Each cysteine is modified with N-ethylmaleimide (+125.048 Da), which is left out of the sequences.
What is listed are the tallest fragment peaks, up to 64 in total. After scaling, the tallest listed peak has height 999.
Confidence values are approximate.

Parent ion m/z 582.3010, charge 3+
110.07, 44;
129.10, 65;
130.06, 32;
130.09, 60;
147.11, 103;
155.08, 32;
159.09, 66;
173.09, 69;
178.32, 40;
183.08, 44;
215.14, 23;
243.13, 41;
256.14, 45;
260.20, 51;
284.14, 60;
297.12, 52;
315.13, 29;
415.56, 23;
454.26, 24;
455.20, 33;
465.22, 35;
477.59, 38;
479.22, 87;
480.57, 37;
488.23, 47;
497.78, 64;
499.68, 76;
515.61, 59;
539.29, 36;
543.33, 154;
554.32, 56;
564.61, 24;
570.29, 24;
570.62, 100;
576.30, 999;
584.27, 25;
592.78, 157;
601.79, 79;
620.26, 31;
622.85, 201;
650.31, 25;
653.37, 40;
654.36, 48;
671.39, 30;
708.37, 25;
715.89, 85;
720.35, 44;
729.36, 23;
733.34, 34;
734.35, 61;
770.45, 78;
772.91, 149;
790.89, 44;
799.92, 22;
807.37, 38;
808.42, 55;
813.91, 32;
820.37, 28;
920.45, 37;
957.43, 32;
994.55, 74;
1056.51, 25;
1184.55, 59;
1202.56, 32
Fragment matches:
147.11: y1 +K
260.20: y2 +L
543.33: y4 +PW
671.39: y5 +Q
770.45: y6 +V
454.26: y7^2 +H
994.55: y8 +S
497.78: y8^2
554.32: y9^2 +I
622.85: y10^2 +H
715.89: y11^2 +W
477.59: y11^3
772.91: y12^2 +N
515.61: y12^3
808.42: y13^2 +A
539.29: y13^3
315.13: b3 +EAN
488.23: b8^2
1202.56: b10 +VQ
601.79: b10^2
650.31: b11^2 +P
129.10: y1-H2O
130.09: y1-NH3
654.36: y5-NH3
799.92: y13-NH3^2
183.08: b2-H2O
297.12: b3-H2O
620.26: b5-H2O
733.34: b6-H2O
820.37: b7-H2O
957.43: b8-H2O
479.22: b8-H2O^2
1056.51: b9-H2O
1184.55: b10-H2O
592.78: b10-H2O^2
734.35: b12-H2O^2
790.89: b13-H2O^2
173.09: a2
576.30: parent-H2O^3
256.14: PW-CO internal
284.14: PW internal
110.07: imm. H
159.09: imm. W
Sequence: EANWHISHVQPWLK (prob. 0.99)
Modifications: none | Monoisotopic mass: 1743.8845 Da | Error: -1.9 ppm | Intensity explained: 82% | Observed mass: 1743.881 Da | Stretches of unproven order: none

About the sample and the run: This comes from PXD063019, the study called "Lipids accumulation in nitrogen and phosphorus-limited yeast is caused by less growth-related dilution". Species listed for the study: Yarrowia lipolytica and Rhodotorula toruloides. Sample details: strain: IFO0880; material: cells; method: label-free data-dependent acquisition, Orbitrap Fusion Lumos. Enzyme used for proteolysis: trypsin. Fragmentation used: HCD.